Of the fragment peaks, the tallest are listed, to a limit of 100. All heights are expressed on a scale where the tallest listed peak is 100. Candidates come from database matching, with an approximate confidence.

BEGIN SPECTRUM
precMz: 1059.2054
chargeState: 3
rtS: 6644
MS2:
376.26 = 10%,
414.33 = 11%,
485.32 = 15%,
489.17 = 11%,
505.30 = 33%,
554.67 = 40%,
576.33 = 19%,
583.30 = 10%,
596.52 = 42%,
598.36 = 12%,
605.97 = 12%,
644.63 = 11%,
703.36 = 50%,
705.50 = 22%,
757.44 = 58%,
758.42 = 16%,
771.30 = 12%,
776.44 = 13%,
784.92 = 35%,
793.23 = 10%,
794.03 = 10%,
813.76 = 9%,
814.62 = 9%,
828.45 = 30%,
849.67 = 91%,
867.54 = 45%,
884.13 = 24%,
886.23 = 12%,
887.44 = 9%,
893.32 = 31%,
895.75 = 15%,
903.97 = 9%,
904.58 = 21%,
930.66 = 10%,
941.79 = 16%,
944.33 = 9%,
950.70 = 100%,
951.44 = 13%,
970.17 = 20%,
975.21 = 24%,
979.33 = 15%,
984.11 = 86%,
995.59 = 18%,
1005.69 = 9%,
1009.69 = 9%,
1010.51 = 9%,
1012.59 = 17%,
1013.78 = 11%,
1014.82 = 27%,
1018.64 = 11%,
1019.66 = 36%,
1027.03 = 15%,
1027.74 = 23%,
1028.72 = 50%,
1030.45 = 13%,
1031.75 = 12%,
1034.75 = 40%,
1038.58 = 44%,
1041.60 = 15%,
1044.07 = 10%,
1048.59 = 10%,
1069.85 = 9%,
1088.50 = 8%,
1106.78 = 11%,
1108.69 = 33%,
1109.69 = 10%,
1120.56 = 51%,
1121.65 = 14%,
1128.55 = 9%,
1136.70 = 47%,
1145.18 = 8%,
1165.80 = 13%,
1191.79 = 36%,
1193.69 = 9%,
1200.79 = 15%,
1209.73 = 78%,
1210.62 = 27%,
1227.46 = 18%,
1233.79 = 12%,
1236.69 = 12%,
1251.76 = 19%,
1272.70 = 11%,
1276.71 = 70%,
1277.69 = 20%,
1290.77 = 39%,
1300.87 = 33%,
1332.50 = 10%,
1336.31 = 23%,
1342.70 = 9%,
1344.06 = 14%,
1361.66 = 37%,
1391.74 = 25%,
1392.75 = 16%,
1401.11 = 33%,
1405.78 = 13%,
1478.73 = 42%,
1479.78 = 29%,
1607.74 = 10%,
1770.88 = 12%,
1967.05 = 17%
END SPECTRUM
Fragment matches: y1 at 376.26, b2 at 414.33, b3 at 485.32, y2 at 505.30, y3 at 576.33, b4 at 598.36, b11^2 at 703.36, y4 at 705.50, y5 at 776.44, b12^2 at 784.92, b13^2 at 849.67, b14-H2O^2 at 884.13, y14^2 at 886.23, b14^2 at 893.32, y6 at 904.58, b15^2 at 950.70, b16-H2O^2 at 970.17, y16-H2O^2 at 975.21, b16^2 at 979.33, y16^2 at 984.11, b7 at 1009.69, y7 at 1019.66, b17^2 at 1028.72, y17^2 at 1034.75, b8 at 1108.69, b8 isotope at 1109.69, y8 at 1120.56, y8 isotope at 1121.65, b19^2 at 1136.70, b20-H2O^2 or b9-H2O at 1191.79, b20^2 or y20-H2O^2 at 1200.79, b9 or y20^2 at 1209.73, y10 at 1276.71, y10 isotope at 1277.69, b22^2 at 1300.87, b23^2 at 1336.31, y11 at 1391.74, y11 isotope at 1392.75, b24^2 at 1401.11, b11 at 1405.78, y12 at 1478.73, y12 isotope at 1479.78, y13 at 1607.74, y14 at 1770.88, y16 at 1967.05
Sequences that fit:
1) [TMT6plex]-AIALC[Carbamidomethyl]HNVTPVYESN[Deamidated]GVTDQAEAEK[TMT6plex] (secure)
Mods: a TMT 6/10/11-plex tag on the N-terminus, carbamidomethylation on C5, deamidation on N15 and a TMT 6/10/11-plex tag on K25; Chemical formula: C131[13C]8H221N33[15N]2O47S; Calculated monoisotopic mass: 3174.5909 Da; Precursor mass error: +1.1 ppm; Cleavages seen: 20 of 24; Order not shown by the fragments: A1-I2, C5-N7, P10-V11

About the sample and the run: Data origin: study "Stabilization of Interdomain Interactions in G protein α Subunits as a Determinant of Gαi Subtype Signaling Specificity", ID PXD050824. The sample material stems from Homo sapiens. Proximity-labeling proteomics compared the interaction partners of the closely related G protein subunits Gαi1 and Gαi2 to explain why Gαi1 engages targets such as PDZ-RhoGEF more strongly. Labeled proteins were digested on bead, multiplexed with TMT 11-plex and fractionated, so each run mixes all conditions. Peptides were produced with trypsin as the protease. The instrument was Orbitrap Fusion, and the fragmentation method was CID. Expect fragment mass errors of up to 0.5 m/z.